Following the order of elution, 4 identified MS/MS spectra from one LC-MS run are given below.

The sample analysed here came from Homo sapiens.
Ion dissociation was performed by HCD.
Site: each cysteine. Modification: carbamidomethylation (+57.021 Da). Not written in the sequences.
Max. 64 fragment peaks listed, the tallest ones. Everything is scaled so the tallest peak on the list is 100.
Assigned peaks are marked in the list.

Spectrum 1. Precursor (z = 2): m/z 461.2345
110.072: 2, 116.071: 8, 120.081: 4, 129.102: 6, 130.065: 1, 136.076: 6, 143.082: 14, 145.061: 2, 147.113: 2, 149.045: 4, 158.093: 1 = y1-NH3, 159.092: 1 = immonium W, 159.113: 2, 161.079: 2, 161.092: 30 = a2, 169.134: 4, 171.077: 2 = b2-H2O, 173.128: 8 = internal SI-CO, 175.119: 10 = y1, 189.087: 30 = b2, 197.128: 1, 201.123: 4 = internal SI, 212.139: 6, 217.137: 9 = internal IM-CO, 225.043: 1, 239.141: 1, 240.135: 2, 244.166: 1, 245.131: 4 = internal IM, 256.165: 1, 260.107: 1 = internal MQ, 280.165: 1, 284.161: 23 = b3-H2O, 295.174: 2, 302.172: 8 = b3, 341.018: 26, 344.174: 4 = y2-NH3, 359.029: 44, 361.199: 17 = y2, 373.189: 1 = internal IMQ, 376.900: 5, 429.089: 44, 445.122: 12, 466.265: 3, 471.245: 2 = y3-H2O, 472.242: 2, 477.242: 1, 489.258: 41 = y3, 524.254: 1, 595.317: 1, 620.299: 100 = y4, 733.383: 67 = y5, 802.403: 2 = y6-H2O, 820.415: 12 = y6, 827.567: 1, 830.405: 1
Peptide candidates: {"TSIMQWR": "high, 99%"}
Modifications: none

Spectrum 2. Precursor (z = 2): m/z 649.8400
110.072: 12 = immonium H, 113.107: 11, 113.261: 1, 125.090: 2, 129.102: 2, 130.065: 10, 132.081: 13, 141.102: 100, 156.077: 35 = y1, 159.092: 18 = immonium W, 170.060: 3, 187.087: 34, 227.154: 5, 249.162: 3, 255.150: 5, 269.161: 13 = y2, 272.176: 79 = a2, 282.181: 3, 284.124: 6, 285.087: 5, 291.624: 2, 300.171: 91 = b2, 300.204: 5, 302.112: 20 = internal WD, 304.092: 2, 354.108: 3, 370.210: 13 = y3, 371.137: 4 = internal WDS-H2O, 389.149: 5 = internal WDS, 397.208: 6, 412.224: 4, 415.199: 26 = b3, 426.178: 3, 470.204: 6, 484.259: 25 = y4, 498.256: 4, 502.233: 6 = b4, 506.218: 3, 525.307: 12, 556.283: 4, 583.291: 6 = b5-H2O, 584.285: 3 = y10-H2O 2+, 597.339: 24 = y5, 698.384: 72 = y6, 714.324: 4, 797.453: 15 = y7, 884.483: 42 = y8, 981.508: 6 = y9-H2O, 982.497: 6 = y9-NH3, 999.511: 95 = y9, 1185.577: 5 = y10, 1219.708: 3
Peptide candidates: {"IWDSVTLNTLH": "high, 99%"}
Modifications: none

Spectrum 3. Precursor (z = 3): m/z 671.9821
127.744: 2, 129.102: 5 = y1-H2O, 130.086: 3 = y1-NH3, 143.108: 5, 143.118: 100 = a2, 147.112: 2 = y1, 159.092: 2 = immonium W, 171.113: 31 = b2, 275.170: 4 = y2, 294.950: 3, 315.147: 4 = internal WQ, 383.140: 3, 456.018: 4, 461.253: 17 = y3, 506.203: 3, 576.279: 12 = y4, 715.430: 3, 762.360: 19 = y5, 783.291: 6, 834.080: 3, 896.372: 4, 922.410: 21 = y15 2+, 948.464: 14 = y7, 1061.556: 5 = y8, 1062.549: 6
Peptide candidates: {"AVDDSNDHVLSVWDWQK": "high, 99%"}
Modifications: none

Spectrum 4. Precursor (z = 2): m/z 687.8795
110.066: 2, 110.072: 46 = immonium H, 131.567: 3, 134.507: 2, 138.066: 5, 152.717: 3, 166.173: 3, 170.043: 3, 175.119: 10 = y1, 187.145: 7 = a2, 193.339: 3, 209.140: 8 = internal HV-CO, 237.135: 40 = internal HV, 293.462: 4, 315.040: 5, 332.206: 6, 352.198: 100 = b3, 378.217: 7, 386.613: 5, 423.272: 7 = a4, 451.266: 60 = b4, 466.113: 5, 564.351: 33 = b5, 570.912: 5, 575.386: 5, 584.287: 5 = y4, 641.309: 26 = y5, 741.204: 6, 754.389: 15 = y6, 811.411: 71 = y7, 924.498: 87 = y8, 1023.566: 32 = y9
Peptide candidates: {"TLHVIGIGFFDR": "high, 99%"}
Modifications: none